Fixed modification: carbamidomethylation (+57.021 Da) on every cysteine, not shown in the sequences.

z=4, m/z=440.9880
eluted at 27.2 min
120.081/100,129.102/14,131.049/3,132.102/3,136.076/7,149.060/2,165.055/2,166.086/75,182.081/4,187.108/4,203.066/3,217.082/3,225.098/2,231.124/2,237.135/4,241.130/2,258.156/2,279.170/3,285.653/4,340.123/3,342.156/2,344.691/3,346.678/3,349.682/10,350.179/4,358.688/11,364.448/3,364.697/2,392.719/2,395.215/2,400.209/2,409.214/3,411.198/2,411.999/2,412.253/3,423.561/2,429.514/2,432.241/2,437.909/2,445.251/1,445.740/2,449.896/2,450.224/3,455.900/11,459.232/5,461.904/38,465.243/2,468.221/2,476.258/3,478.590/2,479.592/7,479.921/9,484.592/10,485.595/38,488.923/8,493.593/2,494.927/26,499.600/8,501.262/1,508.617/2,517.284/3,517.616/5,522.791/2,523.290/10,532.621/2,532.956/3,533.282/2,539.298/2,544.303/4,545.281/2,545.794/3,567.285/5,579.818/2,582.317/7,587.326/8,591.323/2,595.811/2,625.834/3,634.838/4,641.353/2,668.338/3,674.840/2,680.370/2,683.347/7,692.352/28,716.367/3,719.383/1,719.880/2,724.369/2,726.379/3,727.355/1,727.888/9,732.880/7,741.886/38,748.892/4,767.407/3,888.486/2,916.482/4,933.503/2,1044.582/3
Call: TRSNKETVKHSDVLF
Reliability: very high
Also possible: none
PTMs: none
Theoretical neutral mass: 1759.9217 Da
Intensity explained: 63%
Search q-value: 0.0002
From protein: Pyrroline-5-carboxylate reductase 2 (PYCR2, Q96C36)
Residues: 53-67
Organism: Homo sapiens
Fragment assignments: imm(F) = 120.081; y1 = 166.086; b13^2 = 741.886; b12^3 = 461.904; b12^2 = 692.352; b13^3 = 494.927; b6^2 = 358.688; y9^2 = 523.290; b6-18^2 = 349.682; b5 = 587.326; b12-18^2 = 683.347; b13-18^2 = 732.880; b10-18^2 = 582.317; b4 = 459.232; b5-17^2 = 285.653; b8 = 916.482; b11^2 = 634.838; b14^3+i = 532.956; b6 = 716.367; y2 = 279.170; int HSD = 340.123; b11-18^2 = 625.834; b9 = 1044.582; int SD = 203.066; b7^2 = 409.214; b10^2 = 591.323; b2-17 = 241.130; b2 = 258.156; b7-18^2 = 400.209; b14^3 = 532.621; int HS = 225.098; b9^2 = 522.791; b11^3 = 423.561; a8 = 888.486; int KHSD = 468.221

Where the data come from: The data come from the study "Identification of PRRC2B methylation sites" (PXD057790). organism=Homo sapiens. Sample conditions: strain: HEK 293T; extract: chymotrypsin digest. Proteins were proteolysed with chymotrypsin. The fragmentation method was HCD, and the measurements were made on Q Exactive.